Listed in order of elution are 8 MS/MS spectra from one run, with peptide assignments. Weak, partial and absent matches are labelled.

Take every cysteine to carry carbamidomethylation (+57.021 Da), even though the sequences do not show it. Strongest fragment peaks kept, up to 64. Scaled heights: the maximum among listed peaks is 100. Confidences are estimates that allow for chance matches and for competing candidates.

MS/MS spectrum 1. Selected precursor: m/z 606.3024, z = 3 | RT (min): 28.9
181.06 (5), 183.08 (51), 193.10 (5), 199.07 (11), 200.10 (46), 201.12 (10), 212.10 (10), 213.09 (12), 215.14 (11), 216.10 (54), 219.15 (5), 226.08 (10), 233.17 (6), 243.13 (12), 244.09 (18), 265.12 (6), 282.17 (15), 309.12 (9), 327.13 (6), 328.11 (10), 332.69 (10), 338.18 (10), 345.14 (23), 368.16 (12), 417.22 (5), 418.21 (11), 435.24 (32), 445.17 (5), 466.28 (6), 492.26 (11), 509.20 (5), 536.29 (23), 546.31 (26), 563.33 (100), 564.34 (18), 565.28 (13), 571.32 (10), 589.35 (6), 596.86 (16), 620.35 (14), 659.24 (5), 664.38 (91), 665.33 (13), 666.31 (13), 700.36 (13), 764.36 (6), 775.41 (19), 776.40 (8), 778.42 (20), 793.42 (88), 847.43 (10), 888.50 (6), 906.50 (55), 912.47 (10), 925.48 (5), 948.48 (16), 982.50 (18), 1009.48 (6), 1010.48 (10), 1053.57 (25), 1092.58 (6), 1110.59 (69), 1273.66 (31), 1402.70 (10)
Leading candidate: AQTNEYGFLETPYRK
Estimated confidence: 99%
Backbone bonds with an ion: 10 of 14; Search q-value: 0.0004
What each peak is:
181.06 5 ?
183.08 51 b2-NH3
193.10 5 ?
199.07 11 ?
200.10 46 b2
201.12 10 ?
212.10 10 ?
213.09 12 ?
215.14 11 internal LE-CO
216.10 54 internal TN
219.15 5 ?
226.08 10 internal NE-H2O
233.17 6 ?
243.13 12 internal LE
244.09 18 internal NE
265.12 6 ?
282.17 15 y4(2+)
309.12 9 ?
327.13 6 internal TNE-H2O
328.11 10 ?
332.69 10 y5(2+)
338.18 10 ?
345.14 23 internal TNE
368.16 12 internal YGF
417.22 5 internal PYR
418.21 11 ?
435.24 32 ?
445.17 5 ?
466.28 6 y3
492.26 11 ?
509.20 5 ?
536.29 23 ?
546.31 26 y4-NH3
563.33 100 y4
564.34 18 ?
565.28 13 ?
571.32 10 ?
589.35 6 ?
596.86 16 ?
620.35 14 ?
659.24 5 ?
664.38 91 y5
665.33 13 ?
666.31 13 ?
700.36 13 ?
764.36 6 ?
775.41 19 y6-H2O
776.40 8 y6-NH3
778.42 20 ?
793.42 88 y6
847.43 10 ?
888.50 6 y7-H2O
906.50 55 y7
912.47 10 ?
925.48 5 ?
948.48 16 ?
982.50 18 ?
1009.48 6 ?
1010.48 10 ?
1053.57 25 y8
1092.58 6 y9-H2O
1110.59 69 y9
1273.66 31 y10
1402.70 10 y11

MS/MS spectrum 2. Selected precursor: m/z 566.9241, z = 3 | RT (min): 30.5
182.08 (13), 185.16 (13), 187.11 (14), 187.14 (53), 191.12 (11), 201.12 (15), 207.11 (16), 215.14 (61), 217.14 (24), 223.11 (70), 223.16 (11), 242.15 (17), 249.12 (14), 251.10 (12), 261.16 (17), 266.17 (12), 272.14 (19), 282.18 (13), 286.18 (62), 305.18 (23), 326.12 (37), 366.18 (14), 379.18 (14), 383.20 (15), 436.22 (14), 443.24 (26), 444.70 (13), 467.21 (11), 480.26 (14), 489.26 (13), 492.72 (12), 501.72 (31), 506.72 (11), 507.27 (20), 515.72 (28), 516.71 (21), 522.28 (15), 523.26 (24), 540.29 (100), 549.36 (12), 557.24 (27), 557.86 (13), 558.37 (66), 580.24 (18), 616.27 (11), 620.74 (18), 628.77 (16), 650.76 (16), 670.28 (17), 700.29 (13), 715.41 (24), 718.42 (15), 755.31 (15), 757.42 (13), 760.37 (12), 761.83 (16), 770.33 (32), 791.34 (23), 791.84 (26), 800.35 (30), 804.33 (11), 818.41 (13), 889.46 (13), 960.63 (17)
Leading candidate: VSLVYGQMNEPPGNR plus a calcium ion in place of two protons (+37.947 Da), site not determined
Estimated confidence: 40%
Could also be: anything else (60%)
What each peak is:
182.08 13 ?
185.16 13 ?
187.11 14 b2
187.14 53 ?
191.12 11 ?
201.12 15 ?
207.11 16 ?
215.14 61 ?
217.14 24 ?
223.11 70 ?
223.16 11 ?
242.15 17 ?
249.12 14 ?
251.10 12 ?
261.16 17 ?
266.17 12 ?
272.14 19 y2-NH3
282.18 13 b3-H2O
286.18 62 ?
305.18 23 ?
326.12 37 ?
366.18 14 internal PPGN
379.18 14 ?
383.20 15 ?
436.22 14 ?
443.24 26 y4
444.70 13 ?
467.21 11 ?
480.26 14 ?
489.26 13 ?
492.72 12 ?
501.72 31 ?
506.72 11 ?
507.27 20 ?
515.72 28 ?
516.71 21 ?
522.28 15 ?
523.26 24 y5-NH3
540.29 100 y5
549.36 12 ?
557.24 27 ?
557.86 13 ?
558.37 66 ?
580.24 18 ?
616.27 11 ?
620.74 18 ?
628.77 16 ?
650.76 16 y11(2+)
670.28 17 ?
700.29 13 y12(2+)
715.41 24 ?
718.42 15 ?
755.31 15 ?
757.42 13 ?
760.37 12 ?
761.83 16 ?
770.33 32 ?
791.34 23 y14-H2O(2+)
791.84 26 y14-NH3(2+)
800.35 30 y14(2+)
804.33 11 ?
818.41 13 ?
889.46 13 ?
960.63 17 ?

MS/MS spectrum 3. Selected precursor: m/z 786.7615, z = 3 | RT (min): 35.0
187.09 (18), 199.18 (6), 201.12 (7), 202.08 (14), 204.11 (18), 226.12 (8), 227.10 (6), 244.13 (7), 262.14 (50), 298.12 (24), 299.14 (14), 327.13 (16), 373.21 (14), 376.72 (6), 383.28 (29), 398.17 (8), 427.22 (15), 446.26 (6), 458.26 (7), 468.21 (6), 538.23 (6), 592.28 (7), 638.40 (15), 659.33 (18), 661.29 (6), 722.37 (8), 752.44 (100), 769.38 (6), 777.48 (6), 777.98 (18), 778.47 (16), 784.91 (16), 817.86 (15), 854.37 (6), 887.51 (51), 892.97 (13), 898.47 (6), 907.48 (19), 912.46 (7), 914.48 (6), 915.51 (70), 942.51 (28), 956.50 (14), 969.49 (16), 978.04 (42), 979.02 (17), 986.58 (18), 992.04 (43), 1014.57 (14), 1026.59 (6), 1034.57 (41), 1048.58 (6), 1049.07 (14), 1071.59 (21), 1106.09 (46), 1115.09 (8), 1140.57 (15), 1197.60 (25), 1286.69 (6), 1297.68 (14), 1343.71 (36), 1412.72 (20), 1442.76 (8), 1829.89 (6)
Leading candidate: IIRPSANYVGPEDRPFVALDK at M+1
Estimated confidence: 99%
Backbone bonds with an ion: 13 of 20; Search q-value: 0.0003
What each peak is:
187.09 18 ?
199.18 6 a2
201.12 7 ?
202.08 14 ?
204.11 18 ?
226.12 8 ?
227.10 6 internal PE
244.13 7 y2-H2O
262.14 50 y2
298.12 24 ?
299.14 14 ?
327.13 16 ?
373.21 14 ?
376.72 6 b7(2+)
383.28 29 b3
398.17 8 ?
427.22 15 ?
446.26 6 y4
458.26 7 b8(2+)
468.21 6 ?
538.23 6 ?
592.28 7 ?
638.40 15 b6
659.33 18 ?
661.29 6 ?
722.37 8 ?
752.44 100 b7
769.38 6 ?
777.48 6 ?
777.98 18 ?
778.47 16 ?
784.91 16 b14(2+)
817.86 15 ?
854.37 6 ?
887.51 51 a8
892.97 13 ?
898.47 6 b8-NH3
907.48 19 ?
912.46 7 ?
914.48 6 ?
915.51 70 b8
942.51 28 ?
956.50 14 b17(2+)
969.49 16 ?
978.04 42 ?
979.02 17 ?
986.58 18 a9
992.04 43 b18(2+)
1014.57 14 b9
1026.59 6 ?
1034.57 41 ?
1048.58 6 b19(2+)
1049.07 14 ?
1071.59 21 b10
1106.09 46 b20(2+)
1115.09 8 ?
1140.57 15 ?
1197.60 25 ?
1286.69 6 y11
1297.68 14 b12
1343.71 36 y12
1412.72 20 b13
1442.76 8 y13
1829.89 6 ?

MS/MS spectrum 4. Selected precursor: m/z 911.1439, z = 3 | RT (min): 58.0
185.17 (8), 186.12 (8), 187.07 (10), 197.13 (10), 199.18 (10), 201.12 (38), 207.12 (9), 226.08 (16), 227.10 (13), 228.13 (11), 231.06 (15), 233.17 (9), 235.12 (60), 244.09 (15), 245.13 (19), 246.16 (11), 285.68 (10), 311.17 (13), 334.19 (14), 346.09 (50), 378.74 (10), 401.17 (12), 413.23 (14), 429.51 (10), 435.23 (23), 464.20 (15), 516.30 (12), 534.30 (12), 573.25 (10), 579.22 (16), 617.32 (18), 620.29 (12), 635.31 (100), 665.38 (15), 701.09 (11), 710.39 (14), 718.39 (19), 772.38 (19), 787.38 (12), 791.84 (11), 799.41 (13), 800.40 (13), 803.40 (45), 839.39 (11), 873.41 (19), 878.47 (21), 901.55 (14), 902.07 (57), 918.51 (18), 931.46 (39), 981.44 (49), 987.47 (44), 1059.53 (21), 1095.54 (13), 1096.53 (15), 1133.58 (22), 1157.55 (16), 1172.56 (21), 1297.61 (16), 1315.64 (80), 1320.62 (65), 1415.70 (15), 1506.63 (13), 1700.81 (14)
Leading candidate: SLPHVAELALGGTAVGTGLNTHPEYAR
Estimated confidence: 90%
Backbone bonds with an ion: 12 of 26; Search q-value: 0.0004
What each peak is:
185.17 8 ?
186.12 8 ?
187.07 10 ?
197.13 10 ?
199.18 10 ?
201.12 38 b2
207.12 9 ?
226.08 16 ?
227.10 13 ?
228.13 11 internal LGG
231.06 15 ?
233.17 9 ?
235.12 60 ?
244.09 15 ?
245.13 19 ?
246.16 11 y2
285.68 10 ?
311.17 13 ?
334.19 14 internal PHV
346.09 50 ?
378.74 10 ?
401.17 12 ?
413.23 14 ?
429.51 10 ?
435.23 23 b4
464.20 15 ?
516.30 12 b10(2+)
534.30 12 b5
573.25 10 ?
579.22 16 ?
617.32 18 ?
620.29 12 ?
635.31 100 y5
665.38 15 ?
701.09 11 ?
710.39 14 ?
718.39 19 ?
772.38 19 y6
787.38 12 ?
791.84 11 ?
799.41 13 ?
800.40 13 ?
803.40 45 ?
839.39 11 ?
873.41 19 y7
878.47 21 ?
901.55 14 ?
902.07 57 ?
918.51 18 b9
931.46 39 ?
981.44 49 ?
987.47 44 y8
1059.53 21 ?
1095.54 13 ?
1096.53 15 ?
1133.58 22 ?
1157.55 16 y10
1172.56 21 ?
1297.61 16 y12-H2O
1315.64 80 y12
1320.62 65 ?
1415.70 15 ?
1506.63 13 ?
1700.81 14 y17

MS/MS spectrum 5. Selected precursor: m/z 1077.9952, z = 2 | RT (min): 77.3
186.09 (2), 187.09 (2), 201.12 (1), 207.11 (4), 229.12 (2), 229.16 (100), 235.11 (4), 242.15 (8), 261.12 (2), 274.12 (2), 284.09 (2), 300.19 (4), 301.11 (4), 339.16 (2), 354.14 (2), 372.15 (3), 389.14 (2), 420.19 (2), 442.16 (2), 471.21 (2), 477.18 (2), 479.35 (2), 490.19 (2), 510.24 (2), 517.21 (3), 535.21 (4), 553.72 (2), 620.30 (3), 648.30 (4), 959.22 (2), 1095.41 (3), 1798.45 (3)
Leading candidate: YAGQDIVSNASCTTNCLAPL
Estimated confidence: 90%
Backbone bonds with an ion: 6 of 19; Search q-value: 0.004
What each peak is:
186.09 2 internal GQ
187.09 2 ?
201.12 1 internal DI-CO
207.11 4 a2
229.12 2 internal DI
229.16 100 y2
235.11 4 b2
242.15 8 ?
261.12 2 ?
274.12 2 b3-H2O
284.09 2 ?
300.19 4 y3
301.11 4 internal GQD
339.16 2 ?
354.14 2 ?
372.15 3 internal AGQD
389.14 2 ?
420.19 2 b4
442.16 2 ?
471.21 2 ?
477.18 2 internal CTTN
479.35 2 ?
490.19 2 ?
510.24 2 ?
517.21 3 b5-H2O
535.21 4 b5
553.72 2 ?
620.30 3 a6
648.30 4 b6
959.22 2 ?
1095.41 3 ?
1798.45 3 ?

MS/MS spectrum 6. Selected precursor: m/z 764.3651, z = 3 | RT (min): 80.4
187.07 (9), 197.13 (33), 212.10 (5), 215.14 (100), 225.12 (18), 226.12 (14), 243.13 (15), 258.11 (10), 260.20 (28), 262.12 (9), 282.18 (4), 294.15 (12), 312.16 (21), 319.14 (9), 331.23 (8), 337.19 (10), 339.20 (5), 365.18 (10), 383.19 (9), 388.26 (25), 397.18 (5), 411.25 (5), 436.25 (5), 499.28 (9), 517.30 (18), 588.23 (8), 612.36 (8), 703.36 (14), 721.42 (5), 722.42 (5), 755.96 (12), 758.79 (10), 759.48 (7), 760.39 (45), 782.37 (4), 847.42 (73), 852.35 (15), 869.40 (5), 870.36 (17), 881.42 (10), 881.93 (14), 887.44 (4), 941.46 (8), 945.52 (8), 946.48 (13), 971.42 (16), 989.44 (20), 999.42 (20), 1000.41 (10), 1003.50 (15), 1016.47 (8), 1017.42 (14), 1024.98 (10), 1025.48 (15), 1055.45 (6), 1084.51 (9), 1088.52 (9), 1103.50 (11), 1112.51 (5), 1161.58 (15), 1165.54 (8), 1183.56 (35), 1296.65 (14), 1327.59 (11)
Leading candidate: ELSAEGFNFIGTGVSGGEEGALK with a sodium ion in place of a proton (+21.982 Da); the site is not settled
Estimated confidence: 90%
What each peak is:
187.07 9 internal GE
197.13 33 ?
212.10 5 ?
215.14 100 a2
225.12 18 b2-H2O
226.12 14 ?
243.13 15 b2
258.11 10 internal EGA
260.20 28 y2
262.12 9 internal FN
282.18 4 ?
294.15 12 ?
312.16 21 b3-H2O
319.14 9 internal GFN
331.23 8 y3
337.19 10 ?
339.20 5 ?
365.18 10 ?
383.19 9 b4-H2O
388.26 25 y4
397.18 5 ?
411.25 5 ?
436.25 5 ?
499.28 9 y5-H2O
517.30 18 y5
588.23 8 ?
612.36 8 ?
703.36 14 y7
721.42 5 ?
722.42 5 ?
755.96 12 ?
758.79 10 ?
759.48 7 ?
760.39 45 y8
782.37 4 ?
847.42 73 y9
852.35 15 b8-H2O
869.40 5 ?
870.36 17 b8
881.42 10 ?
881.93 14 ?
887.44 4 ?
941.46 8 ?
945.52 8 ?
946.48 13 y10
971.42 16 ?
989.44 20 a9
999.42 20 b9-H2O
1000.41 10 b9-NH3
1003.50 15 y11
1016.47 8 y21-NH3(2+)
1017.42 14 b9
1024.98 10 y21(2+)
1025.48 15 y21(2+) iso1
1055.45 6 ?
1084.51 9 ?
1088.52 9 ?
1103.50 11 ?
1112.51 5 b10-H2O
1161.58 15 y13
1165.54 8 ?
1183.56 35 ?
1296.65 14 ?
1327.59 11 b13-H2O

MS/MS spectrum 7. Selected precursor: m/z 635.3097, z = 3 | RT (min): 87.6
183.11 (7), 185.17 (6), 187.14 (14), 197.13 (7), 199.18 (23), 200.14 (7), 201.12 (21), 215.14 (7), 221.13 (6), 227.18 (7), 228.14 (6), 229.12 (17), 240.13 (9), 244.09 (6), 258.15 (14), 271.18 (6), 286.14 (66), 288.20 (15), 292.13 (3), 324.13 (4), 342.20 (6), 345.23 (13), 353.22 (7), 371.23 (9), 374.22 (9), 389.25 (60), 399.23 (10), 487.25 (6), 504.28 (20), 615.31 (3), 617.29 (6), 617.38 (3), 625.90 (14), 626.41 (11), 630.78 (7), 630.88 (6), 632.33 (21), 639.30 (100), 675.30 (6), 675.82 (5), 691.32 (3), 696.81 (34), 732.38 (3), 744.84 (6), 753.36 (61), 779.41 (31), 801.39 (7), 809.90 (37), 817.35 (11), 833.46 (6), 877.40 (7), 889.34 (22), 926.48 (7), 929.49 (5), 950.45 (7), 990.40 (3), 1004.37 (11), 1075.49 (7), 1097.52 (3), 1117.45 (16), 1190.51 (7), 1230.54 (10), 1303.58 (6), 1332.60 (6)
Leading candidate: GDIIIDGGNTFFQDTIR + a sodium ion in place of a proton (+21.982 Da) (site open)
Estimated confidence: 90%
What each peak is:
183.11 7 ?
185.17 6 ?
187.14 14 internal TI-CO
197.13 7 internal TI-H2O
199.18 23 internal II-CO
200.14 7 ?
201.12 21 internal DI-CO
215.14 7 internal TI
221.13 6 ?
227.18 7 internal II
228.14 6 ?
229.12 17 internal DI
240.13 9 ?
244.09 6 internal QD
258.15 14 a3
271.18 6 y2-NH3
286.14 66 b3
288.20 15 y2
292.13 3 ?
324.13 4 ?
342.20 6 internal DII
345.23 13 ?
353.22 7 ?
371.23 9 a4
374.22 9 ?
389.25 60 y3
399.23 10 b4
487.25 6 y4-NH3
504.28 20 y4
615.31 3 y5-NH3
617.29 6 ?
617.38 3 ?
625.90 14 ?
626.41 11 ?
630.78 7 ?
630.88 6 ?
632.33 21 y5
639.30 100 ?
675.30 6 ?
675.82 5 ?
691.32 3 ?
696.81 34 y12(2+)
732.38 3 ?
744.84 6 y13-NH3(2+)
753.36 61 y13(2+)
779.41 31 y6
801.39 7 y14-NH3(2+)
809.90 37 y14(2+)
817.35 11 ?
833.46 6 ?
877.40 7 b9
889.34 22 ?
926.48 7 y7
929.49 5 ?
950.45 7 ?
990.40 3 ?
1004.37 11 ?
1075.49 7 ?
1097.52 3 ?
1117.45 16 ?
1190.51 7 ?
1230.54 10 ?
1303.58 6 ?
1332.60 6 ?

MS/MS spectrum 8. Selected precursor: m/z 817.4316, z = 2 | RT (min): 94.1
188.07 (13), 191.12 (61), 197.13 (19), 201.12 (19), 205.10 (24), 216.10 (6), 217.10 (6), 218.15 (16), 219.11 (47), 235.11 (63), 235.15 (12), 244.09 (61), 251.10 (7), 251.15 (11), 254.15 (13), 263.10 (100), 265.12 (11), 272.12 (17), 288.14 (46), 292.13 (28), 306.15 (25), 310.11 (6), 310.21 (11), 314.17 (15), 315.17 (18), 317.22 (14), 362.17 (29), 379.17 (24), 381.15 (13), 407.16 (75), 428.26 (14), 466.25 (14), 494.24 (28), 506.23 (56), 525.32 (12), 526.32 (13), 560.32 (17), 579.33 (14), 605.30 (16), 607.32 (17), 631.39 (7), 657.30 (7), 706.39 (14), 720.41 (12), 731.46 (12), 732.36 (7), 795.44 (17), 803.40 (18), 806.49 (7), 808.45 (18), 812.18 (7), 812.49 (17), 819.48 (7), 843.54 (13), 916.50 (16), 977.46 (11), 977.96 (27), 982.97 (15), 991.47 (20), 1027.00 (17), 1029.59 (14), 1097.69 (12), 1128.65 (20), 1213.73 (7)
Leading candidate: (carb)-AEYVVILAGDHIYK
Estimated confidence: 85%
Could also be: anything else (15%)
Backbone bonds with an ion: 7 of 13; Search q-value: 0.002
What each peak is:
188.07 13 ?
191.12 61 ?
197.13 19 ?
201.12 19 ?
205.10 24 ?
216.10 6 a2
217.10 6 ?
218.15 16 ?
219.11 47 ?
235.11 63 ?
235.15 12 ?
244.09 61 b2
251.10 7 ?
251.15 11 ?
254.15 13 ?
263.10 100 ?
265.12 11 ?
272.12 17 ?
288.14 46 ?
292.13 28 ?
306.15 25 ?
310.11 6 internal GDH
310.21 11 ?
314.17 15 ?
315.17 18 ?
317.22 14 ?
362.17 29 ?
379.17 24 a3
381.15 13 internal AGDH
407.16 75 b3
428.26 14 ?
466.25 14 ?
494.24 28 ?
506.23 56 b4
525.32 12 ?
526.32 13 ?
560.32 17 y4
579.33 14 ?
605.30 16 b5
607.32 17 ?
631.39 7 ?
657.30 7 ?
706.39 14 ?
720.41 12 ?
731.46 12 ?
732.36 7 ?
795.44 17 ?
803.40 18 y7
806.49 7 ?
808.45 18 ?
812.18 7 ?
812.49 17 ?
819.48 7 ?
843.54 13 ?
916.50 16 y8
977.46 11 ?
977.96 27 ?
982.97 15 ?
991.47 20 ?
1027.00 17 ?
1029.59 14 y9
1097.69 12 ?
1128.65 20 y10
1213.73 7 ?

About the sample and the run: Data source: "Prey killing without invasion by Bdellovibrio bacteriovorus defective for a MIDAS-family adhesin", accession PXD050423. Urea denaturation, TCEP reduction, chloroacetamide alkylation, LysC and trypsin digestion, C18 stage-tip desalting; nanoLC (C18, 120 min gradient) on Q Exactive, DDA, HCD. Sample details: organism: Escherichia coli prey with Bdellovibrio bacteriovorus predator; strain: B. bacteriovorus HD100 Δbd0875 on E. coli S17-1; material: empty bdelloplasts enriched by Percoll gradient; genotype: predator deletion of bd0875 (MIDAS adhesin). Enzyme used for proteolysis: trypsin. Which instrument and fragmentation? Q Exactive and HCD.